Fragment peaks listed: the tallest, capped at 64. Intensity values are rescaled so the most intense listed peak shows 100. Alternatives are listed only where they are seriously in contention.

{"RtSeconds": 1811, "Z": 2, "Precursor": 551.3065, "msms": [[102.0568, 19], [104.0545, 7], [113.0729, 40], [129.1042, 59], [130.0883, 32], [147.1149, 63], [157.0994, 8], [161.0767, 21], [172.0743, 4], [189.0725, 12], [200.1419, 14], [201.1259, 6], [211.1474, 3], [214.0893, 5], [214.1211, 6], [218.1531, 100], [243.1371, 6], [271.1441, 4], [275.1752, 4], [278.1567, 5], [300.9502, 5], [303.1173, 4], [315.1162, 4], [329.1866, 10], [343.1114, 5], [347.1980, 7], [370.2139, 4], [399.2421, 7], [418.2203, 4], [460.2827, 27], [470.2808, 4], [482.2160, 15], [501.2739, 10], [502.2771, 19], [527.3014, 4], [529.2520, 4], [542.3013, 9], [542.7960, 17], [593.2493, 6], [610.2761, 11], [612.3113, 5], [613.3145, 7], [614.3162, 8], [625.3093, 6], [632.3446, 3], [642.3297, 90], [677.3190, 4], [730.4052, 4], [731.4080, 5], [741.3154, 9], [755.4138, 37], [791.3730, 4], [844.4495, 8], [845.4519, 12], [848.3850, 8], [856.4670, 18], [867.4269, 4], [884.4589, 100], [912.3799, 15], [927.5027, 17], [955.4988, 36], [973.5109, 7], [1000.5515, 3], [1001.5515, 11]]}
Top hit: RIEAGDLEAK
Confidence: 0.99
Alternatives: nothing close
Modifications: none
Elemental formula: C46H80N14O17
Error: +14.4 ppm
Share of listed intensity explained: 68%
Neutral mass: 1100.598 Da
Order not shown by the fragments: R1-E3
Labelled peaks:
y1	147.1149
y2	218.1531
y3	347.1980
y4	460.2827
b3	399.2421
b4	470.2808
b5	527.3014
b6	642.3297
b7	755.4138
b8	884.4589
b9	955.4988
y1-H2O	129.1042
y1-NH3	130.0883
y2-H2O	200.1419
y2-NH3	201.1259
y3-H2O	329.1866
b6-NH3	625.3093
b8-NH3	867.4269
a8	856.4670
a9	927.5027
p-H2O++	542.3013
p-NH3++	542.7960
int IE	243.1371
imm(E)	102.0568

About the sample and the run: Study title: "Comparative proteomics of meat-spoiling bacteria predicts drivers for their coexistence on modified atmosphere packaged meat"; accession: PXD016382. Conditions of this sample: material: bacterial cells; medium: meat simulation medium; time: exponential growth phase. Proteins were cut into peptides with trypsin. The instrument was Q Exactive HF-X, and the fragmentation method was HCD.